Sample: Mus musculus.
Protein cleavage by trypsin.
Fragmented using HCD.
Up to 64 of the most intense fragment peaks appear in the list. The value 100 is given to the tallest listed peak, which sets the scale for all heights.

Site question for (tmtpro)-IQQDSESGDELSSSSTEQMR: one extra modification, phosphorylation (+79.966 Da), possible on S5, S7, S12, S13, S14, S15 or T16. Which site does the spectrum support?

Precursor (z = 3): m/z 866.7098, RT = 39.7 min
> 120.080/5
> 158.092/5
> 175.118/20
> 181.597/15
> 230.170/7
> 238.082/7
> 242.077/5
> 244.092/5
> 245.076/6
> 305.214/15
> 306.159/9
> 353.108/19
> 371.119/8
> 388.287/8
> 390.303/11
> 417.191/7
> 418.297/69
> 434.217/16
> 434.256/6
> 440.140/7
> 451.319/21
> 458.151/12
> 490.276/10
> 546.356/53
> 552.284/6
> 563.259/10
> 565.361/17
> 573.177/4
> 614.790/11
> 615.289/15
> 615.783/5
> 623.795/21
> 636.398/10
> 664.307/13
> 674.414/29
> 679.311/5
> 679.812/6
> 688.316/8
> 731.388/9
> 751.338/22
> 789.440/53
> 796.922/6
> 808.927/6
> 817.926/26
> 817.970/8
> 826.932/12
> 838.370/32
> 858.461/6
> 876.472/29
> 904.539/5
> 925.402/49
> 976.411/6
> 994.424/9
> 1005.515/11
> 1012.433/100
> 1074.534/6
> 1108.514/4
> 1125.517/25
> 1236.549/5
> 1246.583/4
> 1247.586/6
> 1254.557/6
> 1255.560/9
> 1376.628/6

The fragment evidence, b5 at 876.472 and b6 at 1005.515, agrees with S7 but not with S5. The assignment to S7 agrees with y9 at 1012.433, y10 at 1125.517 and y11 at 1254.557, while the assignment to S12 does not. Judged by y8 at 925.402, y9 at 1012.433 and y10 at 1125.517, the fit is to S7 and not to S13. Position of the modification: S7. Written out: (tmtpro)-IQQDSES(ph)GDELSSSSTEQMR.

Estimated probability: 0.99
Marked peaks:
158.092 y1-NH3
175.118 y1
244.092 internal QD
245.076 internal DE
305.214 whole tag
306.159 y2
390.303 a1
417.191 y3-NH3
418.297 b1
434.217 y3
546.356 b2
563.259 y4
664.307 y5
674.414 b3
751.338 y6
789.440 b4
838.370 y7
858.461 b5-H2O
876.472 b5
925.402 y8
994.424 y9-H2O
1005.515 b6
1012.433 y9
1074.534 b7-H3PO4
1125.517 y10
1236.549 y11-H2O
1246.583 b9-H3PO4
1247.586 b9-H3PO4 13C
1254.557 y11